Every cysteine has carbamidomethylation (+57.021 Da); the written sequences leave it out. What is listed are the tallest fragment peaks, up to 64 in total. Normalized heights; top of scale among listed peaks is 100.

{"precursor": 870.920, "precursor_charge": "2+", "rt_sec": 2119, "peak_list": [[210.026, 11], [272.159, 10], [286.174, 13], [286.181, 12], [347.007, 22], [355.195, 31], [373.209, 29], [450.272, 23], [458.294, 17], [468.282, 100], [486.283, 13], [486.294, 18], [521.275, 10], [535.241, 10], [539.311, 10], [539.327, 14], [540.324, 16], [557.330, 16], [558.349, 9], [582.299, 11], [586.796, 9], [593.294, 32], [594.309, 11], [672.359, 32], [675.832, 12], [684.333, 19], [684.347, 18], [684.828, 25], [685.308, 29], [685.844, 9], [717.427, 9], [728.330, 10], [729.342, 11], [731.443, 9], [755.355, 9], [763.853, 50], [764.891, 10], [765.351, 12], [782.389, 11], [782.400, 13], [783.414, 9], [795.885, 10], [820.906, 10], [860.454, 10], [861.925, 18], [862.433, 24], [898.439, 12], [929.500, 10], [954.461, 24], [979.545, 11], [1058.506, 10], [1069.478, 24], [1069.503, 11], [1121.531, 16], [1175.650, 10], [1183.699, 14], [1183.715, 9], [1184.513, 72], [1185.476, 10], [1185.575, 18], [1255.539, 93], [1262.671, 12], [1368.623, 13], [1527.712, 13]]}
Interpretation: TLASIADN(+0.98)GDVTYNGTK, secure, 99%
Mods: deamidation on N8
Molecular formula: C73H117N19O30
Monoisotopic mass: 1739.8214 Da
Explained intensity: 57%
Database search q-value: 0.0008
Species: Candidatus Lokiarchaeum
Observed mass: 1739.825 Da
Marked peaks:
internal-LAS 272.159
b3+ 286.174
b4-H2O+ 355.195
b4+ 373.209
a5+ 458.294
b5-H2O+ 468.282
b5+ 486.294
y10++ 535.241
b6-H2O+ 539.327
b6+ 557.330
y5+ 582.299
b7+ 672.359
y13++ 684.828
y14++ 728.330
y15++ 763.853
y7+ 782.400
parent-H2O++ 861.925
parent-H2O++ M+1 862.433
y9+ 954.461
b11+ 1058.506
y10+ 1069.478
y11+ 1184.513
y12+ 1255.539
y13+ 1368.623

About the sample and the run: organism=Candidatus Lokiarchaeum ossiferum. Sample details: material: formaldehyde-crosslinked cell lysate; treatment: IgG beads (control); extract: immunoprecipitation, on-bead digest. The proteins underwent trypsin digestion. For these measurements the instrument was timsTOF HT.